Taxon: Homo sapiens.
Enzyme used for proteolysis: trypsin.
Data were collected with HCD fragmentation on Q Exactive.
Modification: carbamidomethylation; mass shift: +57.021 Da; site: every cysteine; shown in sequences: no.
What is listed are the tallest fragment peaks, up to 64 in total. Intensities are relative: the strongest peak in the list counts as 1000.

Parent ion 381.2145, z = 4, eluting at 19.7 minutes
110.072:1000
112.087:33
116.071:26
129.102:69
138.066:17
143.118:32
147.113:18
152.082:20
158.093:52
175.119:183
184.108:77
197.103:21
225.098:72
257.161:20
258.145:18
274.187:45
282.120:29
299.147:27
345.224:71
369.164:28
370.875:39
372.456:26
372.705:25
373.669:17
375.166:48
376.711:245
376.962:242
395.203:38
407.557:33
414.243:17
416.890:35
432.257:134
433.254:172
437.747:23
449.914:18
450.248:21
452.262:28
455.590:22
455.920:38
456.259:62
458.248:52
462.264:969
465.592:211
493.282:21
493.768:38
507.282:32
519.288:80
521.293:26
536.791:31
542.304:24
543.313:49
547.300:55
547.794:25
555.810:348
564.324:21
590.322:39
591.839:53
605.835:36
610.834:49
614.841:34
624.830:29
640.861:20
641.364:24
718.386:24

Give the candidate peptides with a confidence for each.
HSGIPRRQASSAVR - confident

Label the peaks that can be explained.
  110.072 Imm-H
  462.264 y13+++
  555.810 y10-NH3++
  376.711 precursor-H2O++++
  376.962 precursor-NH3++++
  175.119 y1+
  433.254 y12+++
  432.257 y4+
  519.288 y5+
  225.098 b2+
  345.224 y3+
  158.093 y1-NH3+
  458.248 b8-NH3++
  274.187 y2+
  590.322 y6+
  493.768 b9-NH3++
  395.203 b4+
  416.890 b12+++
  112.087 Imm-R-NH3
  507.282 y9-NH3++
  536.791 b10-H2O++
  624.830 b12++
  282.120 b3+
  718.386 y7+
  641.364 y12-NH3++ M+1
  437.747 y8++
  450.248 b13+++ M+1
  197.103 a2+
  564.324 y10++
  257.161 y2-NH3+
  640.861 y12-NH3++
  258.145 int(SGI)
  449.914 b13+++
  414.243 y11+++